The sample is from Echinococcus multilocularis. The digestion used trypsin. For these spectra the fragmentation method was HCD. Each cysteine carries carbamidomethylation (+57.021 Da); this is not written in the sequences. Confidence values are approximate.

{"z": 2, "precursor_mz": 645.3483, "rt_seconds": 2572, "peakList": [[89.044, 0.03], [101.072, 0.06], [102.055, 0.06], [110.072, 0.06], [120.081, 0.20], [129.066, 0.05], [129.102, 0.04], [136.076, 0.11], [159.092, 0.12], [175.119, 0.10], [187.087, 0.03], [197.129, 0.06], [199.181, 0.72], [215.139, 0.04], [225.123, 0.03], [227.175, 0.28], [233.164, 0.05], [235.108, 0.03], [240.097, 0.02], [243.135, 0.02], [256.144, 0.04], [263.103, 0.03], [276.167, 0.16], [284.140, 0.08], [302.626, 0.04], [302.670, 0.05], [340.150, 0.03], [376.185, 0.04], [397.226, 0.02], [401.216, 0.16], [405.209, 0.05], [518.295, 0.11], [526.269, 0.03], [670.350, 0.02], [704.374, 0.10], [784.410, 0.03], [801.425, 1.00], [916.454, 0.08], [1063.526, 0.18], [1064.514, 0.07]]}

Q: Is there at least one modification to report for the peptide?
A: The answer is no.

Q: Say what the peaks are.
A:
y_6	801.425
a_2	199.181
b_2	227.175
Imm-F	120.081
y_8	1063.526
y_6++	401.216
y_2	276.167
Imm-W	159.092
y_4	518.295
y_5	704.374
y_1	175.119
PW internal	284.140
y_7	916.454
Imm-E	102.055
y_3	405.209
LE-CO internal	215.139
PW-CO internal	256.144
LFD internal	376.185
FD internal	263.103
FD-CO internal	235.108
LE-H2O internal	225.123
PWLE internal	526.269
LE internal	243.135
PWL internal	397.226

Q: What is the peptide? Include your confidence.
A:
#1 LLFDPWLETR [0.99]

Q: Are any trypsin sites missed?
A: No site was missed.

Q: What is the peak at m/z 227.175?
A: m/z 227.175 corresponds to b_2, i.e. the first 2 residues (LL), charge 1+.

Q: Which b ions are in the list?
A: b2.